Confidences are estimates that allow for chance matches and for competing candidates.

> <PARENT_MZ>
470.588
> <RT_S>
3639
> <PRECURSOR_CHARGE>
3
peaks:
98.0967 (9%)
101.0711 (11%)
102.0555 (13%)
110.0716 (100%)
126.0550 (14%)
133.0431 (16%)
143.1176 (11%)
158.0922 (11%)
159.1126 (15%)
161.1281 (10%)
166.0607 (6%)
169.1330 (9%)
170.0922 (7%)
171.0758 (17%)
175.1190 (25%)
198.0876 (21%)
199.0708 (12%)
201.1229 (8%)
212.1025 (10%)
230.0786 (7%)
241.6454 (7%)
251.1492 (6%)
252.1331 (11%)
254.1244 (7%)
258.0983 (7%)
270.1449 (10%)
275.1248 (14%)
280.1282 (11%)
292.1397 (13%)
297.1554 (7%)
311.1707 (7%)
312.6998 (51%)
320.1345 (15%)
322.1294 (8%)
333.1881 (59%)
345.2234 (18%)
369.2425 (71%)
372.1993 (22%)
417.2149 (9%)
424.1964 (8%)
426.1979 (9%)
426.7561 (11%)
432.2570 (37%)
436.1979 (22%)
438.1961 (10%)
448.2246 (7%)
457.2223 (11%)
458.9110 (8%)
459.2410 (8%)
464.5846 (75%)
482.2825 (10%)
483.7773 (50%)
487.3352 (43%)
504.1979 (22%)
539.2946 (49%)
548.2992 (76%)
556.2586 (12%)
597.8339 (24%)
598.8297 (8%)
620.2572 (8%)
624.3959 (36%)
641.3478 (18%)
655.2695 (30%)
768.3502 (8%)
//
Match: QSVENDIHGLRK(me) - 70%; else QSVENDIHGLR(me)K - 15%
These differ only in where the modification sits.
Source protein: Keratin, type I cytoskeletal 18 (KRT18, P05783); Species: Homo sapiens; Measured neutral mass: 1408.742 Da
Fragment assignments under the best match: 161.1281 y1; 487.3352 y4; 624.3959 y5; 312.6998 y5^2+; 369.2425 y6^2+; 426.7561 y7^2+; 483.7773 y8^2+; 548.2992 y9^2+; 597.8339 y10^2+; 641.3478 y11^2+; 143.1176 y1-H2O; 539.2946 y9-H2O^2+; 198.0876 b2-H2O; 199.0708 b2-NH3; 297.1554 b3-H2O; 426.1979 b4-H2O; 655.2695 b6-H2O; 768.3502 b7-H2O; 101.0711 a1; 464.5846 parent-H2O^3+; 230.0786 ND internal; 251.1492 IH internal; 102.0555 Imm-E; 110.0716 Imm-H

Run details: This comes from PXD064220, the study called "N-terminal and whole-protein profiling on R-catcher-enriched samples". The sample was taken from Homo sapiens. The sample: material: cell line lysate, R-catcher-enriched proteins; treatment: R-catcher pull-down (N-terminal arginylation binder); extract: whole-protein tryptic digest, high-pH RPLC fractionated; fraction: high-pH fraction 02. The digest was prepared with trypsin. The fragmentation method was HCD, and the measurements were made on Q Exactive.